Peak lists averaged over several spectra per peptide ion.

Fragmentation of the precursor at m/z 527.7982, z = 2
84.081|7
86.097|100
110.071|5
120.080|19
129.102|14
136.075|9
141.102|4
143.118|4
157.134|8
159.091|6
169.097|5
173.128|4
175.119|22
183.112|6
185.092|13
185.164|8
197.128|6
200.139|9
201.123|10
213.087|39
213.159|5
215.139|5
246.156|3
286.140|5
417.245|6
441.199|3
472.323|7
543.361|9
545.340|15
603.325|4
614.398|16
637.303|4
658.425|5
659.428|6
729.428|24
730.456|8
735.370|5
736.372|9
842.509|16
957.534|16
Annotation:
175.119 y1+
246.156 y2+
472.323 y4+
543.361 y5+
614.398 y6+
729.428 y7+
842.509 y8+
957.534 y9+
213.087 b2+
441.199 b4+
185.092 a2+
86.097 L/I immonium
Assignment: PDIDAAIIAR (confidence 99%)
Modifications: none; Formula: C46H79N13O15; Calculated monoisotopic mass: 1053.5819 Da; Matched intensity: 57%; Protein match: ATP-dependent zinc metalloprotease FtsH (ftsH, P0AAI3); Residues: 342-351; Taxon: Escherichia coli; Stretches of unproven order: none

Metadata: Derived from Escherichia coli. Fragmentation mode: HCD.